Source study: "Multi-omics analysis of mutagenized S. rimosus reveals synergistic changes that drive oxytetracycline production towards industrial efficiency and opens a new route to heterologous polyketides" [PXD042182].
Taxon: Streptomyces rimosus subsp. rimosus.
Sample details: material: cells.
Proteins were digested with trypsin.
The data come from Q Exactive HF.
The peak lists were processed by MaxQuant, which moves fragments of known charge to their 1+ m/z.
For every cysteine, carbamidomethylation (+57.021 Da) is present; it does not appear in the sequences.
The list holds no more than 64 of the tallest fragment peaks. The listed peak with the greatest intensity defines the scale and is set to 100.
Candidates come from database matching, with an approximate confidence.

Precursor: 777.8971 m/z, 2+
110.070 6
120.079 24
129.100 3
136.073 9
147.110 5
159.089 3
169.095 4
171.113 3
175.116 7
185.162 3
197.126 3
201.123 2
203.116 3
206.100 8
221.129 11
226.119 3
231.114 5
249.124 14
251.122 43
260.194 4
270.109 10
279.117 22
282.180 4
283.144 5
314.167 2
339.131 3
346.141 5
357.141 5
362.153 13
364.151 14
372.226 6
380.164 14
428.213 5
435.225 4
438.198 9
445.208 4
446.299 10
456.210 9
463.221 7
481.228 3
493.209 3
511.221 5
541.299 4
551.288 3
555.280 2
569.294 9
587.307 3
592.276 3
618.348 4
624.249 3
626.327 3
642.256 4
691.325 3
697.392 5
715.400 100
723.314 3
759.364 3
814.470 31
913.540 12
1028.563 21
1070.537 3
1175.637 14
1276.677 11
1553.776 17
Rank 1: MFTFDVVPGDSVLK (prob. 0.99)
PTMs: none
Chemical formula: C72H111N15O21S
Calculated mass: 1553.7800 Da
Error: -0.2 ppm
Backbone bonds with an ion: 10 of 13
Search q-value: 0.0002
Source protein: Alanine dehydrogenase (SRIMR7_37745, A0ABY3ZEW4)
Protein positions: 1-14
Order taken from the database: M1-F2, G9-D10, S11-V12
What each peak is:
110.070 6 ?
120.079 24 imm F
129.100 3 ?
136.073 9 ?
147.110 5 y1
159.089 3 ?
169.095 4 ?
171.113 3 ?
175.116 7 ?
185.162 3 ?
197.126 3 ?
201.123 2 ?
203.116 3 ?
206.100 8 ?
221.129 11 internal-FT-CO
226.119 3 ?
231.114 5 internal-FT-H2O
249.124 14 internal-FT
251.122 43 a2
260.194 4 y2
270.109 10 internal-PGD
279.117 22 b2
282.180 4 ?
283.144 5 ?
314.167 2 ?
339.131 3 ?
346.141 5 internal-TFD-H2O
357.141 5 internal-PGDS
362.153 13 b3-H2O
364.151 14 internal-TFD
372.226 6 ?
380.164 14 b3
428.213 5 ?
435.225 4 ?
438.198 9 ?
445.208 4 ?
446.299 10 y4
456.210 9 internal-PGDSV
463.221 7 internal-TFDV
481.228 3 ?
493.209 3 ?
511.221 5 internal-FTFD
541.299 4 ?
551.288 3 ?
555.280 2 ?
569.294 9 internal-PGDSVL
587.307 3 ?
592.276 3 ?
618.348 4 y6
624.249 3 b5-H2O
626.327 3 ?
642.256 4 b5
691.325 3 ?
697.392 5 y7-H2O
715.400 100 y7
723.314 3 b6-H2O
759.364 3 ?
814.470 31 y8
913.540 12 y9
1028.563 21 y10
1070.537 3 ?
1175.637 14 y11
1276.677 11 y12
1553.776 17 ?